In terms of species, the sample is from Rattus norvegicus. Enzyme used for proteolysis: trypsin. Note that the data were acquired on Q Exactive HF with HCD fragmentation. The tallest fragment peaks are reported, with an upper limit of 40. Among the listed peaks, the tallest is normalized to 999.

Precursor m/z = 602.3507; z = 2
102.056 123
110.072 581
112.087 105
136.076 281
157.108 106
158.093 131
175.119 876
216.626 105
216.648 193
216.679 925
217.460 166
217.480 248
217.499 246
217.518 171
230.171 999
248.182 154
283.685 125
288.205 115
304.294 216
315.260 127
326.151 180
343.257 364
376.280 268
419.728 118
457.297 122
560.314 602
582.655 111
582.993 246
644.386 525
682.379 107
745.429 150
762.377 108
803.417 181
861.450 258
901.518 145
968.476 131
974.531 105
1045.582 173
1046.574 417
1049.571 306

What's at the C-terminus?
Arginine, symbol R.

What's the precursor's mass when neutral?
The calculation (m/z − 1.00728) × 2 returns 1202.687 Da.

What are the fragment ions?
y_1 at 175.119, y_5 at 560.314, y_7 at 762.377, y_8 at 861.450, b_1 at 343.257, b_4 at 644.386, b_5 at 745.429, b_7 at 901.518, y_1-H2O at 157.108, y_1-NH3 at 158.093, a_1 at 315.260, R-NH3 immonium at 112.087, cleaved tag at 230.171

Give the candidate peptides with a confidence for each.
(tmt)-LVSDTVGQR - 0.99

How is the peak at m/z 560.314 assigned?
At m/z 560.314 the ion is y_5, which denotes the last 5 residues (TVGQR), charge 1+.

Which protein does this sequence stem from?
Microtubule-actin cross-linking factor 1 (Macf1, D3ZHV2), residues 3696 to 3704.

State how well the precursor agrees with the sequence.
The theoretical value, m/z 602.3484, yields a relative error of +3.9 ppm.

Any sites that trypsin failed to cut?
There are none.